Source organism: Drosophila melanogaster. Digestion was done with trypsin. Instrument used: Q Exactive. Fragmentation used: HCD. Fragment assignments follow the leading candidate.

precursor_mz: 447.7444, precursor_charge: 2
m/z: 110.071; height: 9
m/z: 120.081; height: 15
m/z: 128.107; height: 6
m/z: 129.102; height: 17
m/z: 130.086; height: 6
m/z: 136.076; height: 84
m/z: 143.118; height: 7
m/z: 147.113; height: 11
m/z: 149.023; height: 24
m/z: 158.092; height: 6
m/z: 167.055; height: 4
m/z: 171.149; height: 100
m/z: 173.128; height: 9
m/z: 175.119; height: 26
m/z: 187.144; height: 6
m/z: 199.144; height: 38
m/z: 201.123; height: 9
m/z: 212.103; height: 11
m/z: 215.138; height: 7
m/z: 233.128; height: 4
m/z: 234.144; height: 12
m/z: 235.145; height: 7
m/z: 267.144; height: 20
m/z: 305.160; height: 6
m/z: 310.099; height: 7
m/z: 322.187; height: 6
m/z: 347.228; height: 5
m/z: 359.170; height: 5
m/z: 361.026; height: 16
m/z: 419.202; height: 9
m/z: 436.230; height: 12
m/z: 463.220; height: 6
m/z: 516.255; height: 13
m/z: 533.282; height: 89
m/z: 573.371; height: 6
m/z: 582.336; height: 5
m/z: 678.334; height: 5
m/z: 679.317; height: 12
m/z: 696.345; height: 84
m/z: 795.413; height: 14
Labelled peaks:
* 120.08 = F immonium
* 136.08 = Y immonium
* 158.09 = y1-NH3+
* 171.15 = a2+
* 175.12 = y1+
* 199.14 = b2+
* 212.10 = int(PN)
* 267.14 = y4++
* 305.16 = y2-NH3+
* 322.19 = y2+
* 359.17 = int(PNF)
* 419.20 = y3-NH3+
* 436.23 = y3+
* 516.26 = y4-NH3+
* 533.28 = y4+
* 679.32 = y5-NH3+
* 696.35 = y5+
* 795.41 = y6+
Top hit: VVYPNFR
Certainty: confident, 99%
Other candidates: none
Molecular formula: C43H63N11O10 | Mass error: -1.9 ppm | Matched intensity: 74% | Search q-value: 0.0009 | Source protein: Histone deacetylase complex subunit SAP18 (Bin1, Q9VEX9) | Species: Drosophila melanogaster | Neutral mass: 893.474 Da | Specificity: one end was not made by the enzyme | Stretches of unproven order: none